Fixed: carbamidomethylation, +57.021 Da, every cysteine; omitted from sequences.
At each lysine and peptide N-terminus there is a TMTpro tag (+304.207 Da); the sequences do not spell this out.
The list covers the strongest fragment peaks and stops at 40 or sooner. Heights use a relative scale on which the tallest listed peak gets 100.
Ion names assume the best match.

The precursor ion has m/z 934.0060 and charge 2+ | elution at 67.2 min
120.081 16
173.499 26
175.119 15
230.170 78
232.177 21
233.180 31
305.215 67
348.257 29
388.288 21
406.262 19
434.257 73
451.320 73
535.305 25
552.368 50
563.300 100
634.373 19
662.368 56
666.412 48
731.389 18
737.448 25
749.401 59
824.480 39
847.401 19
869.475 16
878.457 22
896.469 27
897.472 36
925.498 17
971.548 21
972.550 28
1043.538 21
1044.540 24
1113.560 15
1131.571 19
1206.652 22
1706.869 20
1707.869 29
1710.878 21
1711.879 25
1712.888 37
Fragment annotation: 451.320 [y1 +K], 552.368 [y2 +T], 666.412 [y3 +N], 737.448 [y4 +A], 824.480 [y5 +S], 971.548 [y6 +F], 434.257 [b1 +E], 563.300 [b2 +E], 662.368 [b3 +V], 749.401 [b4 +S], 896.469 [b5 +F], 1043.538 [b6 +F], 731.389 [b4-18], 878.457 [b5-18], 406.262 [a1], 535.305 [a2], 634.373 [a3], 925.498 [precursor-17^2], 120.081 [imm(F)], 305.215 [tag ion], 1044.540 [b6+i]
Hits:
1. EEVSFFSANTK, probability 99%
Modified residues: only the fixed ones; Elemental formula: C72[13C]14H133N15[15N]4O26; Theoretical neutral mass: 1866.0020 Da; Precursor error: -2.5 ppm; Bond coverage: 10 of 10; Neutral mass: 1865.997 Da

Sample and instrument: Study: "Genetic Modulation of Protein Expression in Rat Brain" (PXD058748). Sample origin: Rattus norvegicus. Sample details: material: whole brain. Proteolysis: trypsin. Setup: Orbitrap Fusion, HCD.